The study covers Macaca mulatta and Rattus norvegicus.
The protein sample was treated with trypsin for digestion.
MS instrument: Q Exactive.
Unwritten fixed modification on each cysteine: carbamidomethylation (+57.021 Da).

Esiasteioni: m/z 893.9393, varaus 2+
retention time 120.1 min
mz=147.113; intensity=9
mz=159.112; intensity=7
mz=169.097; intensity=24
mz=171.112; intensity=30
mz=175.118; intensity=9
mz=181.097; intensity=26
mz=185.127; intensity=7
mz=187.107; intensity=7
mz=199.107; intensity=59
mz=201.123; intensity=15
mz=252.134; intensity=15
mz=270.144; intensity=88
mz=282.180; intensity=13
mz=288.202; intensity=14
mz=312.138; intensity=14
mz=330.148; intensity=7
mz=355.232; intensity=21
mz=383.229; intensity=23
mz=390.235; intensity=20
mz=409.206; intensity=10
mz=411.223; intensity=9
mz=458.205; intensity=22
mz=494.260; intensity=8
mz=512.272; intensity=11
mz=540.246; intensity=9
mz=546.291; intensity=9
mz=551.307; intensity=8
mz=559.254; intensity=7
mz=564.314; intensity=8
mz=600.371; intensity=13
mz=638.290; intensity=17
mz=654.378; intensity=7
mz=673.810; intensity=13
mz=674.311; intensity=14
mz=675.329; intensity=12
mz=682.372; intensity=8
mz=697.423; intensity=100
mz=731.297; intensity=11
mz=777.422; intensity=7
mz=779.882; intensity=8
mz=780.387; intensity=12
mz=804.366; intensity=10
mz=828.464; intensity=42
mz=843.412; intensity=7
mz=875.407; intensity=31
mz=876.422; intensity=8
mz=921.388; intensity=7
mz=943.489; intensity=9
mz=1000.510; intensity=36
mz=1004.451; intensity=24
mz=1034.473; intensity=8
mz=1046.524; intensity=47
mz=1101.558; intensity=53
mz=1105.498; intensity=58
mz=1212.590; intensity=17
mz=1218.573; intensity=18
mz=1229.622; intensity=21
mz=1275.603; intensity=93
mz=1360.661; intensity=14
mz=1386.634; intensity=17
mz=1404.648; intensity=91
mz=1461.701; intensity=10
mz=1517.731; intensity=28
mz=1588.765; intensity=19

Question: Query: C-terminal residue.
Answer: R, arginine.

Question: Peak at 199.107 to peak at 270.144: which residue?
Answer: The gap comes to 71.037. The residue that fits is alanine (A), residue mass 71.037.

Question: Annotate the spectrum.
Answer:
175.118,y1 +R
288.202,y2 +L
546.291,y4 +EE
675.329,y5 +E
804.366,y6 +E
875.407,y7 +A
1004.451,y8 +E
1105.498,y9 +T
1218.573,y10 +L
1275.603,y11 +G
1404.648,y12 +E
1517.731,y13 +I
1588.765,y14 +A
843.412,y15 2+ +P
199.107,b2 +TP
270.144,b3 +A
383.229,b4 +I
512.272,b5 +E
682.372,b7 +GL
1386.634,y12-H2O
181.097,b2-H2O
252.134,b3-H2O
494.260,b5-H2O
171.112,a2
355.232,a4
654.378,a7
169.097,internal PA
185.127,internal AI
282.180,internal PAI
411.223,internal PAIE

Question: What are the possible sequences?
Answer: {"TPAIEGLTEAEEEELR": "very strong"}
Probable co-eluting peptide: DLPTMQTGDMPPLSGVK, 2+, precursor 893.94. Ions: y1 147.113, y4 390.235, y6 600.371, y7 697.423, y8 828.464, y9 943.489, y10 1000.510, y11 1101.558, y12 1229.622, y13 1360.661, y14 1461.701